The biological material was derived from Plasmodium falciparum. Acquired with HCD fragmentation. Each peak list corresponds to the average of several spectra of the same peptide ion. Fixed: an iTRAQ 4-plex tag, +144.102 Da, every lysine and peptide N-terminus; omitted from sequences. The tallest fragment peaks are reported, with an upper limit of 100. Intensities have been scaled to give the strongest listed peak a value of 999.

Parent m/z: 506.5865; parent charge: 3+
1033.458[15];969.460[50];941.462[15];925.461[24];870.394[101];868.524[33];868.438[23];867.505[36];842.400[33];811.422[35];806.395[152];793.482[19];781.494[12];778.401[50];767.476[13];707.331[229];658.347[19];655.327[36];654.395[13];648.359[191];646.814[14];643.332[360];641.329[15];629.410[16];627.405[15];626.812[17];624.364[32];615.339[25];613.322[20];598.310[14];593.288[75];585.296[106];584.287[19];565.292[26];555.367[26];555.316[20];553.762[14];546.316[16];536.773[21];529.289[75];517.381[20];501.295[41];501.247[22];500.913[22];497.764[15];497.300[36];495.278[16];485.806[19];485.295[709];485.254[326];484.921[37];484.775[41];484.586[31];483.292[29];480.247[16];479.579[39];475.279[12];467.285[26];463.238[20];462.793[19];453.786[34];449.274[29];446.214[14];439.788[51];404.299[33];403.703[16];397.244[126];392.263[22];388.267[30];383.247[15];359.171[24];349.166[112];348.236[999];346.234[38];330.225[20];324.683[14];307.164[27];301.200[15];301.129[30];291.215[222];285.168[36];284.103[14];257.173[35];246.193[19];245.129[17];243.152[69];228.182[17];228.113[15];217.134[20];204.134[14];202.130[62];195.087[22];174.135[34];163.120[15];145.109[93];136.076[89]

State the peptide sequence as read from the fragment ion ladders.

For precursor m/z 506.5865 and charge 3+: neutral mass 1516.738 Da.

We read the y series from the C-terminus, starting from water plus a proton (19.018):
y1 291.215: +272.197 = K(+144.10)
y2 348.236: +57.021 = G
y3 485.295: +137.059 = H
y4 648.359: +163.064 = Y
y5 811.422: +163.063 = Y
y6 925.461: +114.039 = N
Last y ion to MH+: 592.28 = a stretch that the mass alone does not identify

We read the b series from the N-terminus, starting from a proton (1.007):
b1 202.130: +201.123 = G with the terminal +144.10
b2 349.166: +147.036 = M(+15.99)
b4 593.288: +244.122 = perhaps F + P, or L/I + M (order unknown)
b5 707.331: +114.043 = N
b6 870.394: +163.063 = Y
b7 1033.458: +163.064 = Y
Taking water and the last b ion from MH+ leaves 466.28 = a stretch that the mass alone does not identify

From these steps alone: GM[Oxidation](244.122 Da)NYYHGK.

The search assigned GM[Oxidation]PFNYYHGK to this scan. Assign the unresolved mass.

PF accounts for the 244.122 gap (calc. 244.121).
Whole peptide: calculated 1516.738 Da, measured 1516.738.

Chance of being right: 99%
Matched peaks: 136.076 = imm(Y); 145.109 = whole tag; 174.135 = a_1; 195.087 = int HG; 202.130 = b_1; 217.134 = int PF-CO; 243.152 = y_3++; 245.129 = int PF; 285.168 = b_2-CH4SO; 291.215 = y_1; 301.129 = int YH; 324.683 = y_4++; 330.225 = y_2-H2O; 348.236 = y_2; 349.166 = b_2; 359.171 = int PFN; 463.238 = y_6++; 467.285 = y_3-H2O; 485.254 = precursor-CH4SO+++; 485.295 = y_3; 500.913 = precursor-NH3+++; 501.247 = precursor-NH3+++ M+1; 529.289 = b_4-CH4SO; 536.773 = y_7++; 565.292 = a_4; 585.296 = y_8++; 593.288 = b_4; 643.332 = b_5-CH4SO; 648.359 = y_4; 707.331 = b_5; 806.395 = b_6-CH4SO; 811.422 = y_5; 842.400 = a_6; 870.394 = b_6; 925.461 = y_6; 969.460 = b_7-CH4SO; 1033.458 = b_7